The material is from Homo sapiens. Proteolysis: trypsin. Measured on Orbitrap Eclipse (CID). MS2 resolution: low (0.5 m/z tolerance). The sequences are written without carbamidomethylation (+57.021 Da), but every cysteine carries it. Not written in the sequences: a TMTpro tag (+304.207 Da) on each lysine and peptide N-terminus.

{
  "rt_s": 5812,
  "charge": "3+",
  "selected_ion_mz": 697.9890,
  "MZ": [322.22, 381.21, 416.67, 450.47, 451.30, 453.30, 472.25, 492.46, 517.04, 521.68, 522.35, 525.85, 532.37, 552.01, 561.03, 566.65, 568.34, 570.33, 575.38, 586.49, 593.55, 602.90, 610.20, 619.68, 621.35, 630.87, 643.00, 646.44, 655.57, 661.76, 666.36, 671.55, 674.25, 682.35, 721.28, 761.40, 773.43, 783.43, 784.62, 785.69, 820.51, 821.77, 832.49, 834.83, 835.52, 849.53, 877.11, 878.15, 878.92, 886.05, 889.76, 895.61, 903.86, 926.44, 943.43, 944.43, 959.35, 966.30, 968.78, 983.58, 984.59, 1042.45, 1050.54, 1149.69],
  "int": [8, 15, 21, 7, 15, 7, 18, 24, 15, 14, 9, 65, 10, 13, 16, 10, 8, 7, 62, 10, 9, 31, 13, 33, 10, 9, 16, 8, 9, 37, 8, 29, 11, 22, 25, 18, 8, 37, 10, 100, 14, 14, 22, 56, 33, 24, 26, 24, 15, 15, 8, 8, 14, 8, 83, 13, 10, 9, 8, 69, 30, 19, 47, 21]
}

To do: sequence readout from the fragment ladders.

Precursor record: m/z 697.9890 | charge 3+ | neutral mass 2090.945 Da.

Take water plus a proton (19.018) as the start and read the y series from the C-terminus:
y2 322.22: +303.20 = a gap that may be F + R, or M(+15.99) + R (this step gives no order)
y3 453.30: +131.08 = M
y4 568.34: +115.04 = D
y5 682.35: +114.01 = N
y6 783.43: +101.08 = T
y7 943.43: +160.00 = C(+57.02)
y8 1042.45: +99.02 = V
Between the last y ion and the whole peptide (MH+): 1049.50 = an unresolved gap

b series (read from the N-terminus; start 1.007, a proton):
b2 532.37: +531.36 = a gap that may be A + R, or L/I + N, or Q + V, after taking off the terminal +304.21 (this step gives no order)
b3 646.44: +114.07 = N
b4 761.40: +114.96 = D
b5 832.49: +71.09 = A
b ion 1050.54: +218.05 = a gap that may be A + F, or A + M(+15.99), or M + S (this step gives no order)
b ion 1149.69: +99.15 = V

Putting the steps together: {531.36}NDA{218.05}VCTNDM{303.20}. This is not a full sequence.

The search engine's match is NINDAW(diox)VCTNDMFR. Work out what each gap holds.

Gap 531.36 -> (tmtpro)-NI (531.334)
Gap 218.05 -> W(diox) (218.069)
Gap 303.20 -> FR (303.170)
Whole peptide: calculated 2090.947 Da, measured 2090.945.

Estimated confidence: 90%
Assignments:
mz,ion
322.22,y(2)
453.30,y(3)
472.25,y(7)++
521.68,y(8)++
525.85,b(6)++
532.37,b(2)
568.34,y(4)
575.38,b(7)++
630.87,y(9)++
646.44,b(3)
655.57,b(8)++
666.36,y(10)++
682.35,y(5)
761.40,b(4)
783.43,y(6)
784.62,y(6) 13C
820.51,b(11)++
832.49,b(5)
877.11,b(12)-H2O++
886.05,b(12)++
926.44,y(7)-NH3
943.43,y(7)
944.43,y(7) 13C
1042.45,y(8)
1050.54,b(6)
1149.69,b(7)